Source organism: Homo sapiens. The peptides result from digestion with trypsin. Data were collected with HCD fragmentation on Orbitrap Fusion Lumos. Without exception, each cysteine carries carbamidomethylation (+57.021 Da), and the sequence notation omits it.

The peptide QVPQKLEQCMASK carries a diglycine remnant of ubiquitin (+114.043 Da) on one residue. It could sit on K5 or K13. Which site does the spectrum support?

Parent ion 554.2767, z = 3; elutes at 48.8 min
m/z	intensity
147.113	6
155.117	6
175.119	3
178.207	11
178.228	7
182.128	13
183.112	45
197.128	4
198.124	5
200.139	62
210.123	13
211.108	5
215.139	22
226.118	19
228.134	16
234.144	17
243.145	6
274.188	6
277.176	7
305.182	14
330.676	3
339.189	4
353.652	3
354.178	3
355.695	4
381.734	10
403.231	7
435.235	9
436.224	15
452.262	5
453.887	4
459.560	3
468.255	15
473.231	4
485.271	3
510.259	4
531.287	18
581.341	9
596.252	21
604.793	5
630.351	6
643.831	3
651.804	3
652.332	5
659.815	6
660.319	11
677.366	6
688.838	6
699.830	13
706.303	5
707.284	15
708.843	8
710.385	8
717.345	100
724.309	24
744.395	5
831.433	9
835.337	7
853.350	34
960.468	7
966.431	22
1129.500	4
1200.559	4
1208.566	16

The modification sits at K5, so the peptide is QVPQK[+114.0429]LEQCMASK. Fits K5, not K13: y6 at 724.309, y7 at 853.350 and y8 at 966.431.

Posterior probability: 0.99
Identified fragments: y1 at 147.113; internal-VP at 197.128; internal-PQ-CO at 198.124; a2 at 200.139; b2-H2O at 210.123; b2-NH3 at 211.108; internal-PQ at 226.118; b2 at 228.134; y2 at 234.144; y3 at 305.182; b5-H2O++ at 339.189; y6-H2O++ at 353.652; b4-H2O at 435.235; y4 at 436.224; internal-PQK[+114.0429] at 468.255; internal-K[+114.0429]LE at 485.271; internal-PQK[+114.0429]L at 581.341; y5 at 596.252; y9++ at 604.793; y10-H2O++ at 659.815; b5-H2O at 677.366; y6-H2O at 706.303; y6-NH3 at 707.284; y11-NH3++ at 708.843; internal-PQK[+114.0429]LE at 710.385; y11++ at 717.345; y6 at 724.309; y7-H2O at 835.337; y7 at 853.350; y8 at 966.431; y9 at 1208.566